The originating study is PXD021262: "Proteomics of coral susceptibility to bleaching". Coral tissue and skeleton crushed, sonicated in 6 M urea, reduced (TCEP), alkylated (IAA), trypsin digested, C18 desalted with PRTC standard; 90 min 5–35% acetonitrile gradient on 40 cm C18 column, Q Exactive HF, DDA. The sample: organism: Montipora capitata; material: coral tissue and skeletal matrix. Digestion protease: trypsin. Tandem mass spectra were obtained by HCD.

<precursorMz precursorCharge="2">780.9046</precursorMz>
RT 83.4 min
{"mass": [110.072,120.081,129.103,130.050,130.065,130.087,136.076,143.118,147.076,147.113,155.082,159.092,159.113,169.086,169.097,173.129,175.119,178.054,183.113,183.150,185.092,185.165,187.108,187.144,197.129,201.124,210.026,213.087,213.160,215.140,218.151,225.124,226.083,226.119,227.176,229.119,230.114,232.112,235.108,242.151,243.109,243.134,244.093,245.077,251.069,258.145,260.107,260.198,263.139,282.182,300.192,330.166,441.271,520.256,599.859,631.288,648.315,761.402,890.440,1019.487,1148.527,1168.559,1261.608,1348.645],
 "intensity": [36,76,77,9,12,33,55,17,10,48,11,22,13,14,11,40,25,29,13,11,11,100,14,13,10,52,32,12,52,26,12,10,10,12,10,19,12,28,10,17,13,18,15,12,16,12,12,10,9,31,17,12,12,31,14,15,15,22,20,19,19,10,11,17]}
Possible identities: {"IVSLEEELQNQMK": "99%"}
PTMs: none
Theoretical neutral mass: 1559.7865 Da
Matched intensity: 38%
Backbone bonds with an ion: 9 of 12
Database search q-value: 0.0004
Measured neutral mass: 1559.795 Da
Identified fragments: 185.165 a2, 129.103 y1-H2O, 213.160 b2, 147.113 y1, 130.087 y1-NH3, 282.182 b3-H2O, 520.256 y4, 761.402 y6, 890.440 y7, 1019.487 y8, 1148.527 y9, 1348.645 y11, 300.192 b3, 648.315 y5, 631.288 y5-NH3, 330.166 internal-SLE, 1261.608 y10